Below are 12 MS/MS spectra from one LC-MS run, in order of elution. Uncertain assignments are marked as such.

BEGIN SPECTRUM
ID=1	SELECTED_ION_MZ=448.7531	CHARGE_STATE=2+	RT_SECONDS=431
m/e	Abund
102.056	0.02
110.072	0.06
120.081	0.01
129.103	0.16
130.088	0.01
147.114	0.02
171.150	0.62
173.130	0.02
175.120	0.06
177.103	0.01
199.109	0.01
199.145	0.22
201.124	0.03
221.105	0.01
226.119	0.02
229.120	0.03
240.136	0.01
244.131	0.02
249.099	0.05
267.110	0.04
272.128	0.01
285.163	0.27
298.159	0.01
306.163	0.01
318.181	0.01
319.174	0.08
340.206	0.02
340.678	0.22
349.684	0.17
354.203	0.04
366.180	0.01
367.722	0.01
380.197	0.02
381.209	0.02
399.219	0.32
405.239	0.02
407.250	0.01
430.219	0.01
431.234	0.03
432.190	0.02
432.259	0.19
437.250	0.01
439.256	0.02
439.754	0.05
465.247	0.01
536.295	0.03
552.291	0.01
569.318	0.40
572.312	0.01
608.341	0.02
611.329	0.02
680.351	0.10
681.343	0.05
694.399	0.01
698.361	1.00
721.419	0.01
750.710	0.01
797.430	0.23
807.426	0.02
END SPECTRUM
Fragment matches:
| m/z | ion |
|---|---|
| 319.174 | y3 +RGS |
| 432.259 | y4 +I |
| 569.318 | y5 +H |
| 285.163 | y5^2 |
| 698.361 | y6 +E |
| 349.684 | y6^2 |
| 797.430 | y7 +V |
| 399.219 | y7^2 |
| 199.145 | b2 +VV |
| 465.247 | b4 +EH |
| 367.722 | b6^2 +IR |
| 552.291 | y5-NH3 |
| 680.351 | y6-H2O |
| 340.678 | y6-H2O^2 |
| 171.150 | a2 |
| 437.250 | a4 |
| 201.124 | internal VE-CO |
| 229.120 | internal VE |
| 249.099 | internal EH-H2O |
| 267.110 | internal EH |
| 366.180 | internal VEH |
| 380.197 | internal EHI |
| 407.250 | internal HIR |
| 536.295 | internal EHIR |
| 102.056 | immonium E |
| 110.072 | immonium H |
Match: VVEHIRGS (0.99)
Mods: none | Error: +4.5 ppm | From protein: Glutamine--fructose-6-phosphate aminotransferase [isomerizing] (glmS, A0A1M6E4Q7) | Specificity: one end was not made by the enzyme

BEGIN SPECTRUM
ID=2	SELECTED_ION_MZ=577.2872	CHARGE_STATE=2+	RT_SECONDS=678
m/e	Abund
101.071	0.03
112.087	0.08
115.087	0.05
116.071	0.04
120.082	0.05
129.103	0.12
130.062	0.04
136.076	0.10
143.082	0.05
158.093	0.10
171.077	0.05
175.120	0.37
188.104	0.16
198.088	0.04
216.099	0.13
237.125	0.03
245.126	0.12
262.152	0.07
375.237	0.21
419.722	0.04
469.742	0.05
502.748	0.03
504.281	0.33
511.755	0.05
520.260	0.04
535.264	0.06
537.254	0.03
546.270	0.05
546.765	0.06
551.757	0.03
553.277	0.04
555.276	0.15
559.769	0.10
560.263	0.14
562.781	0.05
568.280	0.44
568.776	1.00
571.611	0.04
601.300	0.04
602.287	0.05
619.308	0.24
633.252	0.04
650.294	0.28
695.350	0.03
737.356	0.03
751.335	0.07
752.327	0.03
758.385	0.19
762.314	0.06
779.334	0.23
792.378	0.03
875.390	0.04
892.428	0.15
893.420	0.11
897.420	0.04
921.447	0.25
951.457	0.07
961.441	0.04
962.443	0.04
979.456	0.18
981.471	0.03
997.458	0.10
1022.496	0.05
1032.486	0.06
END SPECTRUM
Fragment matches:
| m/z | ion |
|---|---|
| 175.120 | y1 +R |
| 262.152 | y2 +S |
| 375.237 | y3 +L |
| 504.281 | y4 +E |
| 619.308 | y5 +D |
| 469.742 | y7^2 +YR |
| 520.260 | y8^2 +T |
| 216.099 | b2 +NT |
| 535.264 | b4 +YR |
| 650.294 | b5 +D |
| 779.334 | b6 +E |
| 892.428 | b7 +L |
| 979.456 | b8 +S |
| 158.093 | y1-NH3 |
| 245.126 | y2-NH3 |
| 601.300 | y5-H2O |
| 602.287 | y5-NH3 |
| 758.385 | y6-NH3 |
| 921.447 | y7-NH3 |
| 1022.496 | y8-NH3 |
| 511.755 | y8-NH3^2 |
| 198.088 | b2-H2O |
| 762.314 | b6-NH3 |
| 875.390 | b7-NH3 |
| 961.441 | b8-H2O |
| 188.104 | a2 |
| 951.457 | a8 |
| 568.280 | precursor-H2O^2 |
| 568.776 | precursor-NH3^2 |
| 112.087 | immonium R-NH3 |
| 136.076 | immonium Y |
| 962.443 | b8-H2O 13C |
Match: NTYRDELSR (0.99)
Mods: none | Error: +6.5 ppm | From protein: CTP synthase (pyrG, A0A1M6KBS1) | Specificity: one end was not made by the enzyme

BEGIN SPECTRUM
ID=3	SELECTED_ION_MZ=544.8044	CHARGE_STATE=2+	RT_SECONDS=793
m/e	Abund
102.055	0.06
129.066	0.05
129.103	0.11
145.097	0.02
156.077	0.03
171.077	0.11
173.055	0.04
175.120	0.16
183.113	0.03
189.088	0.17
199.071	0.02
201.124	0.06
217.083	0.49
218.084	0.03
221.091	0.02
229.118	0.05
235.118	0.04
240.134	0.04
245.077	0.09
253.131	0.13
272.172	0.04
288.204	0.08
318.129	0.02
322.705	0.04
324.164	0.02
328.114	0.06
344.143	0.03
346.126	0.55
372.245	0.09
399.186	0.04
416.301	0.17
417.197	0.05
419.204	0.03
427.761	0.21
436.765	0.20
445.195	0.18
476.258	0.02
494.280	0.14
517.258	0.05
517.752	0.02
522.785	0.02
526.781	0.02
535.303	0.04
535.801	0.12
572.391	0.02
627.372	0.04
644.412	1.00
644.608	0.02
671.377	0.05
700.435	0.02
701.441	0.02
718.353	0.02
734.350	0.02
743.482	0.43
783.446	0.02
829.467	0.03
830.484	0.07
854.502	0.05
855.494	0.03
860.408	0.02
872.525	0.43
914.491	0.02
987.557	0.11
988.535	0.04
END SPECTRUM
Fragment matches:
| m/z | ion |
|---|---|
| 175.120 | y1 +R |
| 288.204 | y2 +L |
| 416.301 | y3 +K |
| 644.412 | y5 +VE |
| 743.482 | y6 +V |
| 372.245 | y6^2 |
| 872.525 | y7 +E |
| 436.765 | y7^2 |
| 987.557 | y8 +D |
| 494.280 | y8^2 |
| 217.083 | b2 +TD |
| 346.126 | b3 +E |
| 445.195 | b4 +V |
| 914.491 | b8 |
| 855.494 | y7-NH3 |
| 427.761 | y7-H2O^2 |
| 199.071 | b2-H2O |
| 328.114 | b3-H2O |
| 189.088 | a2 |
| 318.129 | a3 |
| 417.197 | a4 |
| 535.801 | precursor-H2O^2 |
| 201.124 | internal EV-CO |
| 229.118 | internal EV |
| 245.077 | internal DE |
| 102.055 | immonium E |
| 218.084 | b2 13C |
Match: TDEVVEKLR (0.99)
Mods: none | Error: +6.3 ppm | From protein: Fumarate hydratase subunit beta (SAMN02745219_00423, A0A1M6BK65) | Specificity: one end was not made by the enzyme

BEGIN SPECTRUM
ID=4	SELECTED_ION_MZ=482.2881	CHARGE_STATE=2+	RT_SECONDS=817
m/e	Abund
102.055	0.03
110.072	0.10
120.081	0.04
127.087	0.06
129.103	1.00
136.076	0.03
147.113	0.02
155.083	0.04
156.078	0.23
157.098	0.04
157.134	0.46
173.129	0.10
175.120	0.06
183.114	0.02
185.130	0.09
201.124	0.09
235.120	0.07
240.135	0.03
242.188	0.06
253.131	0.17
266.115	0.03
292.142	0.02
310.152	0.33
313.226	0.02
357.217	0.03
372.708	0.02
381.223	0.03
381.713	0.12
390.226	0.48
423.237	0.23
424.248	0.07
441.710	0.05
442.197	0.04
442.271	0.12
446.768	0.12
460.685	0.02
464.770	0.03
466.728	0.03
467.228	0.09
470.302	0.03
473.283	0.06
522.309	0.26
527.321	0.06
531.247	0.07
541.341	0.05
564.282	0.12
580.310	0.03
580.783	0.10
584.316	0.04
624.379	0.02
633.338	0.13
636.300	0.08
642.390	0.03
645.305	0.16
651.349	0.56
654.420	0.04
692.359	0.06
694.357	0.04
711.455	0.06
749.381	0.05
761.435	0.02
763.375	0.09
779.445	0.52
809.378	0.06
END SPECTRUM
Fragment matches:
| m/z | ion |
|---|---|
| 156.078 | y1 +H |
| 253.131 | y2 +P |
| 310.152 | y3 +G |
| 423.237 | y4 +L |
| 522.309 | y5 +V |
| 651.349 | y6 +E |
| 779.445 | y7 +K |
| 390.226 | y7^2 |
| 446.768 | y8^2 +L |
| 185.130 | b2 +AL |
| 313.226 | b3 +K |
| 442.271 | b4 +E |
| 541.341 | b5 +V |
| 654.420 | b6 +L |
| 235.120 | y2-H2O |
| 292.142 | y3-H2O |
| 633.338 | y6-H2O |
| 761.435 | y7-H2O |
| 381.223 | y7-H2O^2 |
| 381.713 | y7-NH3^2 |
| 157.134 | a2 |
| 473.283 | precursor-H2O^2 |
| 127.087 | internal GP-CO |
| 155.083 | internal GP |
| 242.188 | internal LK |
| 357.217 | internal KEV |
| 470.302 | internal LKEV |
| 102.055 | immonium E |
| 110.072 | immonium H |
Match: ALKEVLGPH (0.99)
Mods: none | Error: +7.0 ppm | From protein: Alanine--tRNA ligase (alaS, A0A1M6ID53) | Specificity: one end was not made by the enzyme

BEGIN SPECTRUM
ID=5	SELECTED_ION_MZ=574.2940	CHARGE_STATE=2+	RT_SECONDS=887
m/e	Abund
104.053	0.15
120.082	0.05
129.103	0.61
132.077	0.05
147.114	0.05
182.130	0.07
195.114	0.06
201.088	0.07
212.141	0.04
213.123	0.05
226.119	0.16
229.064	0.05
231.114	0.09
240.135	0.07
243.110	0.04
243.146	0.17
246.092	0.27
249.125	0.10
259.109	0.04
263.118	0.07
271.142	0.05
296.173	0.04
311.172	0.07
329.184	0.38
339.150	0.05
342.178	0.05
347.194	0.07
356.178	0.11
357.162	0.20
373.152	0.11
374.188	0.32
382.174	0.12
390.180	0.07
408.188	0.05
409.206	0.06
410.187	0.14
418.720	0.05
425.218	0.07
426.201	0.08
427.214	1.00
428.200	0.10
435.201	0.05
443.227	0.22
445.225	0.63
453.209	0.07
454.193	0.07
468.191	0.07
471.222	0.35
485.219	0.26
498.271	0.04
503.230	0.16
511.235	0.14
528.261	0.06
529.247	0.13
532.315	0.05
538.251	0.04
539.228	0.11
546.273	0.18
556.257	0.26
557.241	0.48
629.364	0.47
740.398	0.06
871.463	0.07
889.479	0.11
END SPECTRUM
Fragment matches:
| m/z | ion |
|---|---|
| 147.114 | y1 +K |
| 532.315 | y6 |
| 629.364 | y7 +P |
| 871.463 | y9 +NQ |
| 129.103 | y1-H2O |
| 740.398 | y8-NH3 |
| 259.109 | b2-H2O |
| 373.152 | b3-H2O |
| 249.125 | a2 |
| 120.082 | immonium F |
Match: EFNQPGGLASK (0.85)
Mods: none | Error: +5.7 ppm | From protein: Putrescine aminotransferase (SAMN02745219_02967, A0A1M6KTR8) | Specificity: one end was not made by the enzyme

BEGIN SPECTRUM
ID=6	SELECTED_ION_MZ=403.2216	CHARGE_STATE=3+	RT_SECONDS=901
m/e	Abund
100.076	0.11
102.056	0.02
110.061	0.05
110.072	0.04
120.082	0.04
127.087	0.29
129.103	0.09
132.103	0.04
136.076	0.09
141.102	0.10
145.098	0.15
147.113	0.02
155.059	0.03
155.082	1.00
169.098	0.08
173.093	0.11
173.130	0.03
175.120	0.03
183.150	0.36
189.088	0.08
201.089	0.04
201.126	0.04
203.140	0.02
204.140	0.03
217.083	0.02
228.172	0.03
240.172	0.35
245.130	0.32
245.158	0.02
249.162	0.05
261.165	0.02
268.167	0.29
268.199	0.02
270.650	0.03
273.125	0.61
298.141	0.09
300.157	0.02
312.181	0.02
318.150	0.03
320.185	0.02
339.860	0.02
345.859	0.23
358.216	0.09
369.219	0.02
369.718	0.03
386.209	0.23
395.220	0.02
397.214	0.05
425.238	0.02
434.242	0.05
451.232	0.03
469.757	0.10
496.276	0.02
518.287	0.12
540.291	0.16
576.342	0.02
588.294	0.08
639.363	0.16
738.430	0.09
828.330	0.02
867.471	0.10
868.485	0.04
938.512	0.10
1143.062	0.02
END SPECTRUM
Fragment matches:
| m/z | ion |
|---|---|
| 540.291 | y4 |
| 270.650 | y4^2 |
| 639.363 | y5 +V |
| 320.185 | y5^2 |
| 738.430 | y6 +V |
| 369.718 | y6^2 |
| 867.471 | y7 +E |
| 434.242 | y7^2 |
| 938.512 | y8 +A |
| 469.757 | y8^2 |
| 518.287 | y9^2 +P |
| 345.859 | y9^3 |
| 173.093 | b2 +AT |
| 386.209 | y3-NH3 |
| 425.238 | y7-H2O^2 |
| 155.082 | b2-H2O |
| 145.098 | a2 |
| 397.214 | precursor-H2O^3 |
| 298.141 | internal PAE |
| 300.157 | internal AEV |
| 496.276 | internal PAEVV |
| 102.056 | immonium E |
| 110.072 | immonium H |
Match: ATPAEVVHRVE (0.99)
Mods: none | Error: +6.0 ppm | From protein: Alanine--tRNA ligase (alaS, A0A1M6ID53) | Specificity: one end was not made by the enzyme

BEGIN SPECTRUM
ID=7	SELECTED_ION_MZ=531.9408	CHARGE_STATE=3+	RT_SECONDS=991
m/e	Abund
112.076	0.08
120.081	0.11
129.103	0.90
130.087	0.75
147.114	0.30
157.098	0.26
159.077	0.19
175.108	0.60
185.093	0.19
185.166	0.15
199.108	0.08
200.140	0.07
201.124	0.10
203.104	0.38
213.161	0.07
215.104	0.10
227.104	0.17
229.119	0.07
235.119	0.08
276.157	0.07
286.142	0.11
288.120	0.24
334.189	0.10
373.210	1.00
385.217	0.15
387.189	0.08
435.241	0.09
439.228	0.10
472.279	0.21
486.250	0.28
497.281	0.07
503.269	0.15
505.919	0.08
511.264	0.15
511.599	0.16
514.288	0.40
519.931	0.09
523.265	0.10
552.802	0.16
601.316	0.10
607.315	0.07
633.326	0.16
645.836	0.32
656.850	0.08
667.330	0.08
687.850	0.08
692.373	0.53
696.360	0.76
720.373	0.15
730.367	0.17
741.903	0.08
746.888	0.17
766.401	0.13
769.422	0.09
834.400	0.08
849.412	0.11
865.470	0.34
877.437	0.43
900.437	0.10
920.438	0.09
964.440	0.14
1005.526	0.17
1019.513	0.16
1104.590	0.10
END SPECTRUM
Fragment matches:
| m/z | ion |
|---|---|
| 147.114 | y1 +K |
| 276.157 | y2 +E |
| 373.210 | y3 +P |
| 472.279 | y4 +V |
| 601.316 | y5 +E |
| 730.367 | y6 +E |
| 877.437 | y7 +F |
| 1005.526 | y8 +K |
| 503.269 | y8^2 |
| 1104.590 | y9 +V |
| 552.802 | y9^2 |
| 645.836 | y11^2 +GE |
| 696.360 | y12^2 +T |
| 746.888 | y13^2 +T |
| 203.104 | b2 +TT |
| 129.103 | y1-H2O |
| 130.087 | y1-NH3 |
| 687.850 | y12-NH3^2 |
| 185.093 | b2-H2O |
| 286.142 | b3-H2O |
| 175.108 | a2 |
| 159.077 | internal TG |
| 199.108 | internal PE-CO |
| 201.124 | internal EV-CO |
| 227.104 | internal PE |
| 229.119 | internal EV |
| 288.120 | internal TGE |
| 387.189 | internal TGEV |
| 120.081 | immonium F |
Match: TTTGEVKFEEVPEK (0.99)
Mods: none | Error: +4.5 ppm | From protein: Aldehyde:ferredoxin oxidoreductase (SAMN02745219_01163, A0A1M6EA57) | Specificity: one end was not made by the enzyme

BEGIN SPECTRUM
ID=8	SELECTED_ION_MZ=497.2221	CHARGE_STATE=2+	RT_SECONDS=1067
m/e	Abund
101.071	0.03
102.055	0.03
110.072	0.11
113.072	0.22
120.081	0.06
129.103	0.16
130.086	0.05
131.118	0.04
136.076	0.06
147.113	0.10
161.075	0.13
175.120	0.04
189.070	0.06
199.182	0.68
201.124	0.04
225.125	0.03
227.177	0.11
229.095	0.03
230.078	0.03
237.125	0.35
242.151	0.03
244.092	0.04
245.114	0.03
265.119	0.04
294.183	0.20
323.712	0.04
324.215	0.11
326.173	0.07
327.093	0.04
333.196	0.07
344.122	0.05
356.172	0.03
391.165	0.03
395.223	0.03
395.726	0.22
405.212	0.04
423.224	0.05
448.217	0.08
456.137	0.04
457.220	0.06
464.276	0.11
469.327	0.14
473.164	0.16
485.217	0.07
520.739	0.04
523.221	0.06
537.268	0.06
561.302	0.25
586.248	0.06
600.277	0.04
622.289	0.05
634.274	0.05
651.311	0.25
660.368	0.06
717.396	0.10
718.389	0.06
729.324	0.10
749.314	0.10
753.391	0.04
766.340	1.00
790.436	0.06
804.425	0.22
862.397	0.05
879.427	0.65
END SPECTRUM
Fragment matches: none
Match: unassigned

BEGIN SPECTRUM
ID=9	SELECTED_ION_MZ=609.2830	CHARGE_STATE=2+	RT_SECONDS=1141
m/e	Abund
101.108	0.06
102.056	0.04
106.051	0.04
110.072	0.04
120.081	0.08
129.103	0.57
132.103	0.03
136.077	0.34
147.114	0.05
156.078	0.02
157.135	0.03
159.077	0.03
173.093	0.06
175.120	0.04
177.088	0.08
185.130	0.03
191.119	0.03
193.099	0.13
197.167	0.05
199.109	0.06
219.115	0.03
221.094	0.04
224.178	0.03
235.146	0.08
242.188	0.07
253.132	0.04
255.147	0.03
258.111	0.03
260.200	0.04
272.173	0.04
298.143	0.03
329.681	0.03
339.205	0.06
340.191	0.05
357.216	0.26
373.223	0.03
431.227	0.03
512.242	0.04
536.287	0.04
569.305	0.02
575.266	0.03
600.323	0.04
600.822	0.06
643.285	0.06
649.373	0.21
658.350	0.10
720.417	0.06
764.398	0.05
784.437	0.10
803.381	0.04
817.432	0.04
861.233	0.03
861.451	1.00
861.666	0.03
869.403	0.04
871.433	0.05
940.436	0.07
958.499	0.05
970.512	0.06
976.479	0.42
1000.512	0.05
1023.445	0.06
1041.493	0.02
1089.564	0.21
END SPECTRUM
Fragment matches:
| m/z | ion |
|---|---|
| 106.051 | y1 +S |
| 177.088 | y2 +A |
| 575.266 | y6 |
| 221.094 | b2 +GY |
| 512.242 | b4 +YK |
| 643.285 | b5 +M |
| 869.403 | b7 +PE |
| 940.436 | b8 +A |
| 1041.493 | b9 +T |
| 159.077 | y2-H2O |
| 1023.445 | b9-H2O |
| 193.099 | a2 |
| 101.108 | immonium K |
| 102.056 | immonium E |
| 136.077 | immonium Y |
Match: GYYKMPEATAS (0.80)

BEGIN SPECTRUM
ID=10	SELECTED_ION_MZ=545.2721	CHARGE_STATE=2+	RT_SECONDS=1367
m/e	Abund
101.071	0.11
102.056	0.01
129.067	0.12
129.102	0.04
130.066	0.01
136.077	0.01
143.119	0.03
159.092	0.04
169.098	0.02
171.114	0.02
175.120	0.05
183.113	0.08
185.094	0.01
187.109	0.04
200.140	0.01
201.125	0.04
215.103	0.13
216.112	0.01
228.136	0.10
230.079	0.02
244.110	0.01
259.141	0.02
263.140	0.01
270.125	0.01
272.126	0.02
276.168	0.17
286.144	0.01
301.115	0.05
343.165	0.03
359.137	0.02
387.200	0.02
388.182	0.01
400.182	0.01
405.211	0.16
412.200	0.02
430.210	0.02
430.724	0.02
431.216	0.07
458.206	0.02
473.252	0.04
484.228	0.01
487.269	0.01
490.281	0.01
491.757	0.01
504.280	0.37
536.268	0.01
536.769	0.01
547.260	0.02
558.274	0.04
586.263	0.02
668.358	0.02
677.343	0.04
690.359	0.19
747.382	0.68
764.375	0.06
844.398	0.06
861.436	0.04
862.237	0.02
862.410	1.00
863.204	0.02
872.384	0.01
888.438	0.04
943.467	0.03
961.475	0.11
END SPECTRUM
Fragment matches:
| m/z | ion |
|---|---|
| 175.120 | y1 +R |
| 276.168 | y2 +T |
| 405.211 | y3 +E |
| 504.280 | y4 +V |
| 690.359 | y5 +W |
| 747.382 | y6 +G |
| 862.410 | y7 +D |
| 961.475 | y8 +V |
| 129.067 | b2 +GA |
| 228.136 | b3 +V |
| 343.165 | b4 +D |
| 400.182 | b5 +G |
| 586.263 | b6 +W |
| 259.141 | y2-NH3 |
| 387.200 | y3-H2O |
| 388.182 | y3-NH3 |
| 844.398 | y7-H2O |
| 943.467 | y8-H2O |
| 101.071 | a2 |
| 200.140 | a3 |
| 558.274 | a6 |
| 536.268 | precursor-H2O^2 |
| 143.119 | internal AV-CO |
| 171.114 | internal AV |
| 187.109 | internal VD-CO |
| 215.103 | internal VD |
| 216.112 | internal GW-CO |
| 244.110 | internal GW |
| 272.126 | internal VDG |
| 359.137 | internal DGW |
| 458.206 | internal VDGW |
| 102.056 | immonium E |
| 159.092 | immonium W |
| 536.769 | precursor-H2O^2 13C |
Match: GAVDGWVETR (0.75)

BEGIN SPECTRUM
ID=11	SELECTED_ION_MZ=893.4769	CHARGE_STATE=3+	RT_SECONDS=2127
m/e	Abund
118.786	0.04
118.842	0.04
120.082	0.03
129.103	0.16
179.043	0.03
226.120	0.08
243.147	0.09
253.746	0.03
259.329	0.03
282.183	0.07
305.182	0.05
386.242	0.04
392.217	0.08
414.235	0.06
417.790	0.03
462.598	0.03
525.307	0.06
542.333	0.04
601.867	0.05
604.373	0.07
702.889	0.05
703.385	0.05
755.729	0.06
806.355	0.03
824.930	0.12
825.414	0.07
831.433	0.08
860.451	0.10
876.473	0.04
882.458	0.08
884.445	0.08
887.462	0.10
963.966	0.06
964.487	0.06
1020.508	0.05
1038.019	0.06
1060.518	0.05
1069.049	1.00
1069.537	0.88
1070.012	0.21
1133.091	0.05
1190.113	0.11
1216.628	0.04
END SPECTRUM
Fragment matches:
| m/z | ion |
|---|---|
| 305.182 | y3 +GTK |
| 392.217 | y4 +S |
| 604.373 | y6 +VI |
| 601.867 | y11^2 |
| 702.889 | y13^2 +SD |
| 824.930 | y15^2 +ED |
| 882.458 | y16^2 +D |
| 963.966 | y17^2 +Y |
| 1020.508 | y18^2 +I |
| 1069.049 | y19^2 +P |
| 1133.091 | y20^2 +K |
| 1190.113 | y21^2 +N |
| 831.433 | y22^3 +L |
| 860.451 | y23^3 +S |
| 414.235 | b4 |
| 542.333 | b5 +K |
| 1038.019 | b18^2 |
| 129.103 | y1-H2O |
| 1060.518 | y19-NH3^2 |
| 282.183 | b3-H2O |
| 525.307 | b5-NH3 |
| 386.242 | a4 |
| 887.462 | precursor-H2O^3 |
| 243.147 | internal NK |
| 703.385 | y13^2 13C |
Match: VSLNKPIYDEDSDRTLLDVISGTK (0.90)
Mods: none | Error: +10.4 ppm | From protein: RNA polymerase sporulation sigma factor SigH (sigH, A0A6N7IPI5) | Specificity: one end was not made by the enzyme

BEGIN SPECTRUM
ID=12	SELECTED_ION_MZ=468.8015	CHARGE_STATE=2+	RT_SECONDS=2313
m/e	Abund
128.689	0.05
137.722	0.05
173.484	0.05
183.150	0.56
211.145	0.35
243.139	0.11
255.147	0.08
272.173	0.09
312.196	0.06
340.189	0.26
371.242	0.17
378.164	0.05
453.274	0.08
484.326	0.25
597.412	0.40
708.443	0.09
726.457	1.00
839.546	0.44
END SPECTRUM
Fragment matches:
| m/z | ion |
|---|---|
| 272.173 | y2 +PR |
| 371.242 | y3 +V |
| 484.326 | y4 +I |
| 597.412 | y5 +L |
| 726.457 | y6 +E |
| 839.546 | y7 +L |
| 211.145 | b2 +PL |
| 340.189 | b3 +E |
| 453.274 | b4 +L |
| 255.147 | y2-NH3 |
| 708.443 | y6-H2O |
| 183.150 | a2 |
| 312.196 | a3 |
Match: PLELIVPR (0.99)
Mods: none | Error: +8.6 ppm | From protein: DRTGG domain-containing protein (SAMN02745219_01242, A0A1M6EMC6) | Specificity: one end was not made by the enzyme

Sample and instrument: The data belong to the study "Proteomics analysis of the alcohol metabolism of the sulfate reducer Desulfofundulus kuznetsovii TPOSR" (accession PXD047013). Sample species: Desulfofundulus sp. TPOSR. Cell pellets sonicated in Tris-HCl, reduced (DTT), denatured (urea), alkylated (acrylamide), protein aggregation capture on magnetic beads, trypsin digestion, C8 cleanup; nanoLC C18 50 min gradient, Orbitrap Exploris 480 MS/MS, label-free quantification. Sample conditions: strain: TPOSR (DSM 110707); genome: GCF_011393055.1; material: cells; time: mid-exponential phase. Enzyme used for proteolysis: trypsin. Instrument: Orbitrap Exploris 480; fragmentation: HCD.